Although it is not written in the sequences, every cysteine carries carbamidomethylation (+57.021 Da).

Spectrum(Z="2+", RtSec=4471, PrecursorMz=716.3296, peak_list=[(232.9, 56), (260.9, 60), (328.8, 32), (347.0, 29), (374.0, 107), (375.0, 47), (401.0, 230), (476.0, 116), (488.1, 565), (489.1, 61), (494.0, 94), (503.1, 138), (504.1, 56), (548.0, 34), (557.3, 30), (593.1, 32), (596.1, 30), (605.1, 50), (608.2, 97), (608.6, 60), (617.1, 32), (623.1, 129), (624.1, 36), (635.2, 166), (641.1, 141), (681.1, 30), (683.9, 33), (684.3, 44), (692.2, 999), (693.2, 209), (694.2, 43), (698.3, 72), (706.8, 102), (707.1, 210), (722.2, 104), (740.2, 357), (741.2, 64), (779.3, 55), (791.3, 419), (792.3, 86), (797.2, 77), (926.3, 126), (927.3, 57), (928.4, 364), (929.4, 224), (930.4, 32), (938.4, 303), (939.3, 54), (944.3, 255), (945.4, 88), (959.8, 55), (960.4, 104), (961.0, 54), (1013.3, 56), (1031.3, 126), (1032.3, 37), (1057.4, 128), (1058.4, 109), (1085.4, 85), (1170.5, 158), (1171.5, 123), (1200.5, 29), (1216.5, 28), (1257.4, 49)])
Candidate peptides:
1. SGSDFFVGFSPER: 99%
Precursor error: -1.4 ppm; Matched intensity: 67%; Backbone bonds with an ion: 9 of 12; Neutral mass: 1430.645 Da; Stretches of unproven order: S1-S3, P11-E12
What each peak is: [(347.0, "b4"), (401.0, "y3"), (476.0, "b5-H2O"), (488.1, "y4"), (489.1, "y4 iso1"), (494.0, "b5"), (617.1, "y5-H2O"), (623.1, "b6-H2O"), (635.2, "y5"), (641.1, "b6"), (692.2, "y6"), (693.2, "y6 iso1"), (707.1, "precursor-H2O 2+"), (722.2, "b7-H2O"), (740.2, "b7"), (741.2, "b7 iso1"), (779.3, "b8-H2O"), (791.3, "y7"), (792.3, "y7 iso1"), (797.2, "b8"), (926.3, "b9-H2O"), (938.4, "y8"), (939.3, "y8 iso1"), (944.3, "b9"), (945.4, "b9 iso1"), (1013.3, "b10-H2O"), (1031.3, "b10"), (1032.3, "b10 iso1"), (1085.4, "y9"), (1200.5, "y10"), (1257.4, "b12")]

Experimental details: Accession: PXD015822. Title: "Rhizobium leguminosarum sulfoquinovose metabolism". Organism of origin: Rhizobium cf. leguminosarum. Conditions of this sample: material: whole cell lysate; treatment: sulfoquinovose. Digestion protease: trypsin. Mass spectrometer LTQ Orbitrap Elite, fragmentation CID. MS2 resolution: low (0.5 m/z tolerance).